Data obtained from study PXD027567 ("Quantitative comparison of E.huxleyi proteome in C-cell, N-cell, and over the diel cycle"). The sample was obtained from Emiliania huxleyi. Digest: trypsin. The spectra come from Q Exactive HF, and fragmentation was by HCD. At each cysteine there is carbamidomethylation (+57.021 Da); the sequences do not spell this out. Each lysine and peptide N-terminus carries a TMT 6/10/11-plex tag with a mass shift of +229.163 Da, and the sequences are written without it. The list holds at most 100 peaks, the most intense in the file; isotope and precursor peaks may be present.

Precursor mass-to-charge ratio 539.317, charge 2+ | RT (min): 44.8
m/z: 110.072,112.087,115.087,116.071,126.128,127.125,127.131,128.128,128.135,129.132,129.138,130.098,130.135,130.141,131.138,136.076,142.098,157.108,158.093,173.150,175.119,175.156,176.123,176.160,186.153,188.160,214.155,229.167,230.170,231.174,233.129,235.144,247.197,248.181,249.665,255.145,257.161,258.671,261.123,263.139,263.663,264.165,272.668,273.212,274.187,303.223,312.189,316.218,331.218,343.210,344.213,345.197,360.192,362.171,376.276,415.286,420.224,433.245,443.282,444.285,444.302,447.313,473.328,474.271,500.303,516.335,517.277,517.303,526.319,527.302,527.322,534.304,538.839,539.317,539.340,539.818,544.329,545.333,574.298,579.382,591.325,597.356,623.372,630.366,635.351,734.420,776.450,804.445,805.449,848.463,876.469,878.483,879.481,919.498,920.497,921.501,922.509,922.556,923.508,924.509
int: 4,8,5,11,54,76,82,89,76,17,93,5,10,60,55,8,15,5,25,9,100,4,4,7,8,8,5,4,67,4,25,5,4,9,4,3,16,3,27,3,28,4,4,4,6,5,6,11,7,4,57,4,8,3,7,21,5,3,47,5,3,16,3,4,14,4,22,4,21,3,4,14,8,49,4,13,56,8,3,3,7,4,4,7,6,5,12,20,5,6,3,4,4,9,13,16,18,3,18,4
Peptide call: NVTPYVR
Conf.: 0.99
Modifications: only the fixed ones
Calculated monoisotopic mass: 1076.6181 Da
Explained intensity: 79%
Cleavages seen: 5 of 6
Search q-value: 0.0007
Precursor neutral mass: 1076.619 Da
What each peak is: {"175.119": "y1", "274.187": "y2", "534.304": "y4", "635.351": "y5", "734.420": "y6", "344.213": "b1", "443.282": "b2", "544.329": "b3", "804.445": "b5", "157.108": "y1-H2O", "158.093": "y1-NH3", "257.161": "y2-NH3", "420.224": "y3-NH3", "517.277": "y4-NH3", "526.319": "b3-H2O", "527.302": "b3-NH3", "623.372": "b4-H2O", "316.218": "a1", "415.286": "a2", "516.335": "a3", "776.450": "a5", "539.317": "parent²⁺", "233.129": "int. PY-CO", "235.144": "int. YV-CO", "261.123": "int. PY", "263.139": "int. YV", "360.192": "int. PYV", "362.171": "int. TPY", "112.087": "imm R-NH3", "136.076": "imm Y", "230.170": "intact tag", "126.128": "reporter", "127.125": "reporter", "127.131": "reporter", "128.128": "reporter", "128.135": "reporter", "129.132": "reporter", "129.138": "reporter", "130.135": "reporter", "130.141": "reporter", "131.138": "reporter", "176.123": "y1 M+1", "231.174": "intact tag M+1", "444.285": "b2 M+1", "527.322": "b3-H2O M+1", "539.818": "parent²⁺ M+1", "545.333": "b3 M+1", "805.449": "b5 M+1"}